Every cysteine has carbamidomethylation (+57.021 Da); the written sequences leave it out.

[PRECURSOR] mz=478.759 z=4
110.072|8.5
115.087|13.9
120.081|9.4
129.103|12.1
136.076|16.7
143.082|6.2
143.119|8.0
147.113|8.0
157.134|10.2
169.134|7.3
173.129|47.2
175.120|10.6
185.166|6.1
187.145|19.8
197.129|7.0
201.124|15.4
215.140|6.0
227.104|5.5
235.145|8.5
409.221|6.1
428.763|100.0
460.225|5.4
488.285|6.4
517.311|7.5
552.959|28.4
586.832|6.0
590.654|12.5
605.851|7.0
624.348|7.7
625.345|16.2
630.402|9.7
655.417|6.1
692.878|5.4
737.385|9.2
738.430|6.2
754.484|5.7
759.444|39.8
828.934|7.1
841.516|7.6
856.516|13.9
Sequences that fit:
1. AAISANHSATHLLHEALR, fairly confident, 90%
Modified residues: none | Bonds covered: 8 of 17 | Order not shown by the fragments: S4-N6, S8-L12, E15-L17
Annotation: y1 = 175.120 | y4 = 488.285 | y5 = 625.345 | y6 = 738.430 | y11++ = 624.348 | y12++ = 692.878 | y15++ = 828.934 | y15+++ = 552.959 | y16+++ = 590.654 | b2 = 143.082 | a2 = 115.087 | immonium H = 110.072

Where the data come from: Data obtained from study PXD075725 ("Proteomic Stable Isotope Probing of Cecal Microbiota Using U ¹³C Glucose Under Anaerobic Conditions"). The digesting enzyme was trypsin. The mass spectrometer used was Orbitrap Fusion Lumos, with HCD as the fragmentation method.